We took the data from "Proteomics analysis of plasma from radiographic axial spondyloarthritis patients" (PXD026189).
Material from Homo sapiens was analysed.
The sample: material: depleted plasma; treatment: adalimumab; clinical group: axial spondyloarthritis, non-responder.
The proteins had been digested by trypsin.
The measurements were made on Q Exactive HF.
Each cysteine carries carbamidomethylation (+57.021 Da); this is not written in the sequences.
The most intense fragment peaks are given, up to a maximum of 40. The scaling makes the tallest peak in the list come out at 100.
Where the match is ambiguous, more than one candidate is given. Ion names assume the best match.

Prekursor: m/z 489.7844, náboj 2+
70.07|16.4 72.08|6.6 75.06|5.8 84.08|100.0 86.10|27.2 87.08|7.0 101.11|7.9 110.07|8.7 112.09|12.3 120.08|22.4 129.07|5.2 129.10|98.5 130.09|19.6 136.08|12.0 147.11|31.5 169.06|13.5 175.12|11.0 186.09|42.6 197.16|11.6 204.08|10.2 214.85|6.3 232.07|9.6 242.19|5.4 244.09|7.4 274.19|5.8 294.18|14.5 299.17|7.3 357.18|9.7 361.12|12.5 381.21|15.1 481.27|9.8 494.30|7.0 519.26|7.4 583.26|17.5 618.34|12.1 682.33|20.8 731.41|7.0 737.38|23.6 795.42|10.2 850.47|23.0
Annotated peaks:
y1: 147.11
y2: 294.18
y3: 381.21
y4: 494.30
y6: 737.38
y7: 850.47
b2: 242.19
y1-H2O: 129.10
y1-NH3: 130.09
a1: 101.11
p-NH3^2+: 481.27
int LNE: 357.18
Imm-K-NH3: 84.08
Imm-L/I: 86.10
Imm-F: 120.08
Possible identities:
#1 KLNELSFK	99%
Calculated mass: 977.5546 Da | Error: -0.3 ppm | Share of listed intensity explained: 59% | Cleavages seen: 6 of 7 | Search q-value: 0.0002 | Protein: Apolipoprotein B-100 (APOB, P04114) | Location: 2403-2410 | Species: Homo sapiens | Observed mass: 977.554 Da